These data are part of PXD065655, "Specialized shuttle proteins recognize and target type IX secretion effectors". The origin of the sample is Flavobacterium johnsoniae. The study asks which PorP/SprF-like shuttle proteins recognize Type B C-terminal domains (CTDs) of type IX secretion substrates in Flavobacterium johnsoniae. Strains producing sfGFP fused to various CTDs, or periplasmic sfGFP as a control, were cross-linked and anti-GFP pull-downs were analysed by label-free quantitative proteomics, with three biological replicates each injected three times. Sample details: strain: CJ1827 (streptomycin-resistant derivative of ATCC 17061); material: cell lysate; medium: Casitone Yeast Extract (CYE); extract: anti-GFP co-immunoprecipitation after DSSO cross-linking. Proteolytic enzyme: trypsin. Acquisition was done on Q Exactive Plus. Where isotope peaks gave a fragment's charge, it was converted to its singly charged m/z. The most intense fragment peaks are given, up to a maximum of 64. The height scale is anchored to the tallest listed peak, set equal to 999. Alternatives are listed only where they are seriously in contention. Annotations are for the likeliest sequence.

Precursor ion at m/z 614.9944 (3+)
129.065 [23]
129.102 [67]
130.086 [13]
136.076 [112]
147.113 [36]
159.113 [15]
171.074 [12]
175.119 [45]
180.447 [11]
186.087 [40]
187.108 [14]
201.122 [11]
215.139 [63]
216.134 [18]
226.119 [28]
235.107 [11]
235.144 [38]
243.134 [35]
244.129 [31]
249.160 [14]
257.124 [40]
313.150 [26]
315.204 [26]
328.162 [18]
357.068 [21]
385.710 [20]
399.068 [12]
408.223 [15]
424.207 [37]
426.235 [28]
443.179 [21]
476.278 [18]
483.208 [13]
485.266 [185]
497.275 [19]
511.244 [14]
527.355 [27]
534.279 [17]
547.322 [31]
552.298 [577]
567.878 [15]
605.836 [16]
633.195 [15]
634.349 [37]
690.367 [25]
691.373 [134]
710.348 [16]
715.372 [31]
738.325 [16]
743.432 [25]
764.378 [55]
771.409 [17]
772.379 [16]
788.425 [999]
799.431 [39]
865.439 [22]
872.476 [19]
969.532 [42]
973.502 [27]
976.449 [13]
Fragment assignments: 175.12: y1; 476.28: y4; 547.32: y5; 634.35: y6; 691.37: y7; 788.43: y8; 973.50: y10; 187.11: b2; 244.13: b3; 799.43: b9; 385.71: y8-18^2+; 226.12: b3-18; 159.11: a2; 216.13: a3; 129.07: internal-AG; 186.09: internal-AN; 201.12: internal-SI; 215.14: internal-TI; 257.12: internal-AAN; 313.15: internal-PGSA; 328.16: internal-AANA
Proposed peptides: {"VSGVSIAANAGQPGSASTIR": 0.99}
Chemical formula: C76H131N25O28
Mass error: +1.0 ppm
Explained intensity: 50%
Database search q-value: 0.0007
From protein: TonB-linked outer membrane protein, SusC/RagA family (SAMN05444388_101374, A0A1M5GE35)
Neutral mass: 1841.961 Da
Order taken from the database: V1-S2, V4-N9, G11-Q12, S17-I19